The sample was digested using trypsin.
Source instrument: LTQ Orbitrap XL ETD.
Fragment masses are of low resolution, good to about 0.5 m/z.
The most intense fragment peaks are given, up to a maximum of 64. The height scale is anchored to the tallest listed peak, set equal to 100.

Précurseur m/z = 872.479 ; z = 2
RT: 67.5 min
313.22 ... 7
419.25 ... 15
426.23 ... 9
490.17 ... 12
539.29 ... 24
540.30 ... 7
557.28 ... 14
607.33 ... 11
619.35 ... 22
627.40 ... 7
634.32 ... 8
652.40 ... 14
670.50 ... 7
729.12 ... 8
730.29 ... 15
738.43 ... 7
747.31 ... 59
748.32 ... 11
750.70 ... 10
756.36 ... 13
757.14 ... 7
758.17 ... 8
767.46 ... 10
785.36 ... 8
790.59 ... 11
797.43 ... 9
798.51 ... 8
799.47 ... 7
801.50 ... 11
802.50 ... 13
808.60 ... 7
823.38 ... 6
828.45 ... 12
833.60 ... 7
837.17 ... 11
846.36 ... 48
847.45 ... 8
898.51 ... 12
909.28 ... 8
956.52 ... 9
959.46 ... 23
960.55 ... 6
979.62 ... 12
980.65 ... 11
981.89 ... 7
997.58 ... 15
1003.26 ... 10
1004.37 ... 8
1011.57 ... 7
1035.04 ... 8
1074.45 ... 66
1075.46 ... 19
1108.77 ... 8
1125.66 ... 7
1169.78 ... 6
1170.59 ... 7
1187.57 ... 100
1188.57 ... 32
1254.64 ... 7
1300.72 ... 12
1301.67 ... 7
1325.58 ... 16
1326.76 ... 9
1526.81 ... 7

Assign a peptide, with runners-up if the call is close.
1) LTQTILDLVQEASNAK (high)

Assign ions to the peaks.
419.25 y4, 490.17 y5, 619.35 y6, 747.31 y7, 846.36 y8, 959.46 y9, 1074.45 y10, 1187.57 y11, 1300.72 y12, 557.28 b5, 670.50 b6, 785.36 b7, 898.51 b8, 997.58 b9, 1125.66 b10, 1254.64 b11, 1325.58 b12, 1526.81 b14, 730.29 y7-NH3, 828.45 y8-H2O, 1170.59 y11-NH3, 756.36 y14-H2O^2, 426.23 b4-H2O, 539.29 b5-H2O, 652.40 b6-H2O, 767.46 b7-H2O, 979.62 b9-H2O, 748.32 y7+i, 847.45 y8+i, 960.55 y9+i, 1075.46 y10+i, 1188.57 y11+i, 1301.67 y12+i, 1326.76 b12+i

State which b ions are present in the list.
b5, b6, b7, b8, b9, b10, b11, b12 and b14.

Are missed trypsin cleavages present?
Count: 0.